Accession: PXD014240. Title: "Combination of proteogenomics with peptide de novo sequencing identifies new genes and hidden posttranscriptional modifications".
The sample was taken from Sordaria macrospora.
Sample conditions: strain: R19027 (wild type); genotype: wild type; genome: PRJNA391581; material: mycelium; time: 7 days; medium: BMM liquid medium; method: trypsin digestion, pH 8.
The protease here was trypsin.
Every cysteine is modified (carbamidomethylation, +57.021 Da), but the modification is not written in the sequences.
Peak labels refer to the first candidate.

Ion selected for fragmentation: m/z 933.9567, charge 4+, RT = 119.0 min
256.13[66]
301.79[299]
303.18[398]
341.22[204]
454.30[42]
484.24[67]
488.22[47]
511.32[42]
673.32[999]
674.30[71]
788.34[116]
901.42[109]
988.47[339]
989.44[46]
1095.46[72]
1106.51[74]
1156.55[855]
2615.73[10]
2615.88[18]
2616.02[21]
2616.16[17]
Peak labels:
m/z 673.32: y6
m/z 1156.55: y11
m/z 303.18: y2
m/z 988.47: y9
m/z 341.22: b3
m/z 788.34: y7
m/z 901.42: y8
m/z 484.24: internal PASID
m/z 256.13: internal PAS
m/z 511.32: b5
m/z 454.30: b4
Top hit: LQVLGPEFTPNYTNEFLDWALQPASIDPTGDQR (probable, 90%)
Chemical formula: C169H250N42O54
Monoisotopic mass: 3731.8108 Da
Mass error: -3.5 ppm
Matched intensity: 83%
Backbone bonds with an ion: 9 of 32
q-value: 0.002
Taxon: Sordaria macrospora
Stretches of unproven order: L1-V3, P6-Q22, P23-A24, P28-D31, Q32-R33